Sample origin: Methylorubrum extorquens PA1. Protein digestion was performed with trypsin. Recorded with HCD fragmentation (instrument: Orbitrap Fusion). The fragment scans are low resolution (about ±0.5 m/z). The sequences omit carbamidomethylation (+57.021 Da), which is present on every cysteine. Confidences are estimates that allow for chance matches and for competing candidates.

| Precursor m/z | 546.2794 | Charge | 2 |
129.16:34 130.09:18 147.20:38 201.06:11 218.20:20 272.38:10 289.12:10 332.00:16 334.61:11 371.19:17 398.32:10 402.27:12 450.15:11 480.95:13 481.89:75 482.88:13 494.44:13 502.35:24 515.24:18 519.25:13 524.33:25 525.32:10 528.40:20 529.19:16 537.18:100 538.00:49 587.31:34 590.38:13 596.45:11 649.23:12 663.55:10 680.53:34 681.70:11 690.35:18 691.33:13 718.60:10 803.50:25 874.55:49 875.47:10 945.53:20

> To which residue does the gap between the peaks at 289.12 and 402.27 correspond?
That is a gap of 113.15, so it matches leucine or isoleucine (L/I) (residue mass 113.08).

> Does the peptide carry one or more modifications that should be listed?
No.

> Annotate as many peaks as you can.
537.18 -> precursor-H2O++, 481.89 -> y9++, 874.55 -> b8, 147.20 -> y1, 129.16 -> y1-H2O, 803.50 -> b7, 502.35 -> b4, 218.20 -> y2, 945.53 -> b9, 690.35 -> b6, 590.38 -> y6, 402.27 -> y4, 289.12 -> y3, 875.47 -> b8 isotope

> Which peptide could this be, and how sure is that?
ERTDGMLAAK
Assignment confidence: 99%
Other possibilities: n/a